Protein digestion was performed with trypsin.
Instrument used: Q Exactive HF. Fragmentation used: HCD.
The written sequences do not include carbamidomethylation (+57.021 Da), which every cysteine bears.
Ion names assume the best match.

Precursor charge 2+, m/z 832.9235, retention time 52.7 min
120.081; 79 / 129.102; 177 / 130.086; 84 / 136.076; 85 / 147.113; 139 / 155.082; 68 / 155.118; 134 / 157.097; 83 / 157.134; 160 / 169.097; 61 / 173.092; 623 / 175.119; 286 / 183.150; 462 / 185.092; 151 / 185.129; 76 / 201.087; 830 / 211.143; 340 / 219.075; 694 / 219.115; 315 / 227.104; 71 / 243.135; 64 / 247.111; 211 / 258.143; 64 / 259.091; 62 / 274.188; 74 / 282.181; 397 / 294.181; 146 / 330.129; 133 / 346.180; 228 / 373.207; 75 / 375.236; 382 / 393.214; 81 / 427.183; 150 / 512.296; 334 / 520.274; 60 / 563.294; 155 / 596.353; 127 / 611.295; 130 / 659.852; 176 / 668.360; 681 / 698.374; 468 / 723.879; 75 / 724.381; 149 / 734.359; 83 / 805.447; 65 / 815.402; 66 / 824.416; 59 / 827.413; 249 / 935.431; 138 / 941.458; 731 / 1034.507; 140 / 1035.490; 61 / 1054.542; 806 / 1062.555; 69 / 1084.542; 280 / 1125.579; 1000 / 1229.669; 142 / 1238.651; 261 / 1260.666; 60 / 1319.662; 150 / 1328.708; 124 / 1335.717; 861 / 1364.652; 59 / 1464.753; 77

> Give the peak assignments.
175.119 y1; 274.188 y2; 375.236 y3; 512.296 y4; 698.374 y5; 827.413 y6; 941.458 y7; 1054.542 y8; 1125.579 y9; 563.294 y9²⁺; 1238.651 y10; 1335.717 y11; 668.360 y11²⁺; 1464.753 y12; 201.087 b2; 330.129 b3; 427.183 b4; 611.295 b6; 724.381 b7; 659.852 y11-NH3²⁺; 723.879 y12-H2O²⁺; 173.092 a2; 824.416 precursor-NH3²⁺; 157.134 internal LA-CO; 183.150 internal PL-CO; 185.129 internal LA; 211.143 internal PL; 227.104 internal EP; 259.091 internal EE; 282.181 internal PLA

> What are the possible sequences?
AEEPLALNEWHTVR
Assignment confidence: confident

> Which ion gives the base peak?
The peak at m/z 1125.579 belongs to y9, i.e. the last 9 residues (ALNEWHTVR), charge 1+.

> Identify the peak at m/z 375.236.
The annotation at m/z 375.236 is y3, which stands for the last 3 residues (TVR), charge 1+.

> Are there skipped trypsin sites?
None.